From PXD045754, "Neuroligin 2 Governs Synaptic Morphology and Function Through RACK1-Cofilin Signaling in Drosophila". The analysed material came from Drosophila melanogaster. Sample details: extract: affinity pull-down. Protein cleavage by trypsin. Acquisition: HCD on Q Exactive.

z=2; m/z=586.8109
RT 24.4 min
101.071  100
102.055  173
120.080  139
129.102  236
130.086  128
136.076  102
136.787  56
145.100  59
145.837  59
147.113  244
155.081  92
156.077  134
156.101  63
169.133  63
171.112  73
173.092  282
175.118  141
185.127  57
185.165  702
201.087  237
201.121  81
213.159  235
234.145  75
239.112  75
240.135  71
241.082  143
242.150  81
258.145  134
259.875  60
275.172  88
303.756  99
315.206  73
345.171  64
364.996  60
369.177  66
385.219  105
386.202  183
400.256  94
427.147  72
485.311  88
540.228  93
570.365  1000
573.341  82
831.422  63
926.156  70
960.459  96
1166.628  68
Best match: VIEEEGLQQK (near certain, 99%)
Formula: C50H85N13O19
Calculated mass: 1171.6085 Da
Precursor mass error: -1.0 ppm
Backbone bonds with an ion: 5 of 9
Protein: Alanine--glyoxylate aminotransferase 2-like (CG8745, Q9VU95)
Position in protein: 339-348
Organism: Drosophila melanogaster
Measured neutral mass: 1171.607 Da
Order not shown by the fragments: V1-I2, G6-Q8
Fragment annotation:
101.07,imm(Q)
102.06,imm(E)
129.10,y1-H2O
130.09,y1-NH3
147.11,y1
185.17,a2
213.16,b2
258.15,y2-NH3
275.17,y2
385.22,y3-H2O
386.20,y3-NH3
573.34,y5
831.42,y7
960.46,y8